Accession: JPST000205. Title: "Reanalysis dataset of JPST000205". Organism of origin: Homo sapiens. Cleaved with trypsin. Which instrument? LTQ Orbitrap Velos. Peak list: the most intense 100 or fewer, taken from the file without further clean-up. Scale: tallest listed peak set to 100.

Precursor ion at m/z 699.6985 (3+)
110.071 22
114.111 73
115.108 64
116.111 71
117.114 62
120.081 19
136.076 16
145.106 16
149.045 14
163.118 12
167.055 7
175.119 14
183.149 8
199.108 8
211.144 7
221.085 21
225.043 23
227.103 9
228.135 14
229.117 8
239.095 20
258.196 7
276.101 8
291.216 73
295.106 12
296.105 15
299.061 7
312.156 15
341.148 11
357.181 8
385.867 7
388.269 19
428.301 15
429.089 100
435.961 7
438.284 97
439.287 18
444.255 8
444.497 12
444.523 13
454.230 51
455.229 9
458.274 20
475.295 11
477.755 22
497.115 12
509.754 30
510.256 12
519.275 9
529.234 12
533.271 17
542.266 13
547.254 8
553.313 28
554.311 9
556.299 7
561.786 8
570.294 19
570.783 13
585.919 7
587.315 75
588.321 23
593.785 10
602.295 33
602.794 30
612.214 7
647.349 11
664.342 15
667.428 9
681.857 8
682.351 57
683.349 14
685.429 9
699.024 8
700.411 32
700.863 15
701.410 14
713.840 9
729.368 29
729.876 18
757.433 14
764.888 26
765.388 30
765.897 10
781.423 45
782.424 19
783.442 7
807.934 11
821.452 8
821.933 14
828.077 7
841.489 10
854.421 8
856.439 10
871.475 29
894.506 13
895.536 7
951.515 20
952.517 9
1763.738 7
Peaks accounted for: {"291.216": "y_1", "438.284": "y_2", "553.313": "y_3", "682.351": "y_4", "781.423": "y_5", "894.506": "y_6", "951.515": "y_7", "258.196": "b_1", "458.274": "b_3", "587.315": "b_4", "757.433": "b_6", "871.475": "b_7", "664.342": "y_4-H2O", "854.421": "b_7-NH3", "120.081": "imm F", "114.111": "reporter ion", "115.108": "reporter ion", "116.111": "reporter ion", "117.114": "reporter ion", "439.287": "y_2 isotope", "554.311": "y_3 isotope", "588.321": "b_4 isotope", "683.349": "y_4 isotope", "782.424": "y_5 isotope", "952.517": "y_7 isotope"}
ID: [iTRAQ4plex]-LEAELGNM[Oxidation]QGLVEDFK[iTRAQ4plex]
Confidence: 0.99
Modified residues: an iTRAQ 4-plex tag on the N-terminus, oxidation on M8 and an iTRAQ 4-plex tag on K16; Formula: C86[13C]6H149N21[15N]2O30S; Theoretical neutral mass: 2096.0703 Da; Precursor error: +1.6 ppm; Intensity explained: 44%; Cleavages seen: 12 of 15; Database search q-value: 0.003; Protein: Keratin, type II cytoskeletal 8 (KRT8, P05787); Residues: 161-176; Precursor neutral mass: 2096.074 Da; Residues the ladder does not order: E2-A3, L5-G6, M8-Q9